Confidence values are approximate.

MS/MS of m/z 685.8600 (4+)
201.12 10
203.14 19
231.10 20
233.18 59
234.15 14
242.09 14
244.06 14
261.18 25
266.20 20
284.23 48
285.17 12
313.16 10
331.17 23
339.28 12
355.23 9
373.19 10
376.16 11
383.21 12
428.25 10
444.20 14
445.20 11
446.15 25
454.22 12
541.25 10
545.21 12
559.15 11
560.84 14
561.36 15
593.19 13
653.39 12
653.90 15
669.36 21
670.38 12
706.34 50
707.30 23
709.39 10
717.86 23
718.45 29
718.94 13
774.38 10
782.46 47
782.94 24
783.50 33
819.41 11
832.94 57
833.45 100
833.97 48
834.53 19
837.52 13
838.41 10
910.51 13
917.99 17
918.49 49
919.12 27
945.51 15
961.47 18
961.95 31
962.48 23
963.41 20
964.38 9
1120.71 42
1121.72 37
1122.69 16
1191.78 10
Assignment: IFN[+0.9840]SGADLSGITEENAPLKLSQAVHK
Confidence: good, 90%
Modified residues: deamidation on N3; Chemical formula: C120H194N32O41; Calculated mass: 2739.4079 Da; Backbone bonds with an ion: 15 of 25; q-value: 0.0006; Protein: Alpha-1-antitrypsin 1-5 (Serpina1e, Q00898); Measured neutral mass: 2739.411 Da; Order not shown by the fragments: I1-F2, S4-D7, G10-I11, T12-E14, P17-L18, S21-Q22, H25-K26
Fragment annotation: y2+ = 284.23, y3+ = 383.21, y4+ = 454.22, y6+ = 669.36, y7+ = 782.46, y8+ = 910.51, y10+ = 1120.71, y10++ = 560.84, y11+ = 1191.78, y12++ = 653.39, y15++ = 833.45, y17++ = 918.49, y18++ = 961.95, b2+ = 261.18, b3+ = 376.16, b7+ = 706.34, b8+ = 819.41, y2-H2O+ = 266.20, b10-H2O+ = 945.51, a2+ = 233.18, y6+ isotope = 670.38, b7+ isotope = 707.30, y10+ isotope = 1121.72

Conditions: Organism: Mus musculus. Enzymatic digestion was performed using trypsin. Fragment m/z values are accurate only to about 0.5.